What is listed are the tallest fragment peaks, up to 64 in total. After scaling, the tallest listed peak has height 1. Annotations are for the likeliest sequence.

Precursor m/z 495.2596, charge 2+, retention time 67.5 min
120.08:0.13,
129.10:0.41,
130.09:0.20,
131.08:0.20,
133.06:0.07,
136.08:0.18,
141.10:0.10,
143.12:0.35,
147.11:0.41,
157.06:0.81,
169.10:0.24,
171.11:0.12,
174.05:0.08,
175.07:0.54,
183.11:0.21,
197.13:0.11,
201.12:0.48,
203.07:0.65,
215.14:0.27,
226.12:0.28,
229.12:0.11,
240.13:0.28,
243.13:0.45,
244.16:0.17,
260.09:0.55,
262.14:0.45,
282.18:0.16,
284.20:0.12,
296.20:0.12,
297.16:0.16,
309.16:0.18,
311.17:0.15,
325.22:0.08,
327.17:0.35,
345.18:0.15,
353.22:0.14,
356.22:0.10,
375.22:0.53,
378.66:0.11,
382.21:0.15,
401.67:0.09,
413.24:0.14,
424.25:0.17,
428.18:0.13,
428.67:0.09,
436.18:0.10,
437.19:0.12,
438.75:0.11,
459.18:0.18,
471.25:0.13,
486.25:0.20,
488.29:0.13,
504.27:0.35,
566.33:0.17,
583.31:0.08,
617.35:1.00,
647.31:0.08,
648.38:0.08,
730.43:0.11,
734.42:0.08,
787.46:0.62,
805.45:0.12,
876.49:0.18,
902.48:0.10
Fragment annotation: 147.11 (y1), 262.14 (y2), 375.22 (y3), 504.27 (y4), 617.35 (y5), 730.43 (y6), 787.46 (y7), 902.48 (y8), 203.07 (b2), 260.09 (b3), 486.25 (b5), 129.10 (y1-H2O), 130.09 (y1-NH3), 175.07 (a2), 284.20 (internal GIL), 356.22 (internal ILE), 413.24 (internal GILE), 471.25 (internal LELD)
Proposed peptide: SDGILELDK
Confidence: very strong, 99%
Molecular formula: C42H72N10O17; Calculated mass: 988.5077 Da; Mass error: -3.1 ppm; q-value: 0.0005; Protein match: Hflx-type G domain-containing protein (AXG93_500s1000, A0A176WRM1); Species: Marchantia polymorpha; Residues the ladder does not order: none

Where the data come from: Organism of origin: Marchantia polymorpha. The digestion used trypsin. Acquired on Orbitrap Exploris 480 with HCD.